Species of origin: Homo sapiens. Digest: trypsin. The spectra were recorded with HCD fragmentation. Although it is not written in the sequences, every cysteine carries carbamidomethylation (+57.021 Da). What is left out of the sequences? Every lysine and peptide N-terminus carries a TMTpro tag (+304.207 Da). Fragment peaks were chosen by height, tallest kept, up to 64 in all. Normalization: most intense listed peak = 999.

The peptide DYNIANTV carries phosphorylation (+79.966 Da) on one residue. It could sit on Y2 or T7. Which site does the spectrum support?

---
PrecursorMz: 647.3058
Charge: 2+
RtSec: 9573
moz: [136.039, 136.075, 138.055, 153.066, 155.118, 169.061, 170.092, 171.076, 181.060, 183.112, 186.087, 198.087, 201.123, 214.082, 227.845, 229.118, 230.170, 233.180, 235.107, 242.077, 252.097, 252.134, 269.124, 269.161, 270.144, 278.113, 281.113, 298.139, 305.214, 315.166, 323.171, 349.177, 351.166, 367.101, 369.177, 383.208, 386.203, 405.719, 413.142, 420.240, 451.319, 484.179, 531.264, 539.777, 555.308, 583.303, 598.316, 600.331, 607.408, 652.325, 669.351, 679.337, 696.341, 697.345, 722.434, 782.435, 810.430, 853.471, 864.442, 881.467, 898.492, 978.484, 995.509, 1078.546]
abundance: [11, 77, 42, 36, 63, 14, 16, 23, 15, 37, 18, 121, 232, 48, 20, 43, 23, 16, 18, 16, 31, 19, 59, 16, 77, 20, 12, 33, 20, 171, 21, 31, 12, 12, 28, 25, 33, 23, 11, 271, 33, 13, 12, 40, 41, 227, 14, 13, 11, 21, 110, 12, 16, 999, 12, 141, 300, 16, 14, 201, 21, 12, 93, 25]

The modified site is T7, giving DYNIANT(ph)V. T7 accounts for b2 at 583.303, b3 at 697.345 and b4 at 810.430, which Y2 cannot do.

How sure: 99%
Peak labels: immonium Y at 136.075, int. AN at 186.087, y2-H3PO4 at 201.123, int. YN at 278.113, intact tag at 305.214, y3-H3PO4 at 315.166, int. ANT(ph) at 367.101, y4-H3PO4 at 386.203, y3 at 413.142, b1 at 420.240, y4 at 484.179, a2 at 555.308, b2 at 583.303, p-H3PO4^2+ at 598.316, a3 at 669.351, b3-H2O at 679.337, b3 at 697.345, a4 at 782.435, b4 at 810.430, a5 at 853.471, b5-NH3 at 864.442, b5 at 881.467, b6-NH3 at 978.484, b6 at 995.509, b7-H3PO4 at 1078.546